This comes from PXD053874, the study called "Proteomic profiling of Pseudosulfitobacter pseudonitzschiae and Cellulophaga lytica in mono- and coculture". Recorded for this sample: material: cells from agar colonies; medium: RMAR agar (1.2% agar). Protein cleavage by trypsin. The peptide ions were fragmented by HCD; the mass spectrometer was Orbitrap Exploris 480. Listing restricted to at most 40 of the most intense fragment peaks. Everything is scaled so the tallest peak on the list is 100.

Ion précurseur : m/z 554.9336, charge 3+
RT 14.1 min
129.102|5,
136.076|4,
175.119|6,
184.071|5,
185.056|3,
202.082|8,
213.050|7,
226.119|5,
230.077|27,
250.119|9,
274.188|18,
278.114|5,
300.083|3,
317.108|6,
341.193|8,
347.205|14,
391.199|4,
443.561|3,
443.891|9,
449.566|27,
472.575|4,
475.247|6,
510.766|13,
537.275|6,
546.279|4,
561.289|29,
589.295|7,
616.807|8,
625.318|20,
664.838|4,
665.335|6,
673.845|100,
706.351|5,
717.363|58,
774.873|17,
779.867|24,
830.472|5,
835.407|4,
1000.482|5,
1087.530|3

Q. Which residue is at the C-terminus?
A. Arginine, symbol R.

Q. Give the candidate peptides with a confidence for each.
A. NDSPQTASRPFDATR
P(correct): 99%

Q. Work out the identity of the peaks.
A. 175.12: y1 | 202.08: a2 | 213.05: b2-NH3 | 226.12: int(PQ) | 230.08: b2 | 300.08: b3-NH3 | 317.11: b3 | 341.19: int(SRP) | 347.21: y3 | 449.57: y12^3 | 475.25: y8^2 | 510.77: y9^2 | 561.29: y10^2 | 616.81: y11-NH3^2 | 625.32: y11^2 | 664.84: y12-H2O^2 | 665.34: y12-NH3^2 | 673.85: y12^2 | 706.35: y6 | 717.36: y13^2 | 774.87: y14^2